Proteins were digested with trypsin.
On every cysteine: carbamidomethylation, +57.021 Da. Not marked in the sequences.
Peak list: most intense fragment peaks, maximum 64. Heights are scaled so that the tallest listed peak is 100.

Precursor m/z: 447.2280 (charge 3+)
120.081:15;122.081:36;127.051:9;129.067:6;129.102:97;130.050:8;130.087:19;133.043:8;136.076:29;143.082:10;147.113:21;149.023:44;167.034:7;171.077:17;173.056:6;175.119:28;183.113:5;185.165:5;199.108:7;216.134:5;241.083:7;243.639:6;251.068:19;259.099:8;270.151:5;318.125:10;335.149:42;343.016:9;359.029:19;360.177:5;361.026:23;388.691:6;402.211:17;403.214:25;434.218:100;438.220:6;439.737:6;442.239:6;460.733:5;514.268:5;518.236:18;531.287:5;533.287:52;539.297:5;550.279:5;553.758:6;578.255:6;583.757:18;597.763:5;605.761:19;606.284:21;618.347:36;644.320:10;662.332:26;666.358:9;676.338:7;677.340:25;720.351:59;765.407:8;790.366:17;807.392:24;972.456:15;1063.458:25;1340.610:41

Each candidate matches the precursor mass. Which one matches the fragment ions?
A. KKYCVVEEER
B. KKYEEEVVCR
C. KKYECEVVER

B; KKYEEEVVCR.

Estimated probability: 99%
Labelled peaks: 175.12 y1, 335.15 y2, 434.22 y3, 533.29 y4, 662.33 y5, 129.10 b2^2+, 807.39 b6, 318.13 y2-NH3, 644.32 y5-H2O, 790.37 b6-NH3, 133.04 immonium C(cam), 136.08 immonium Y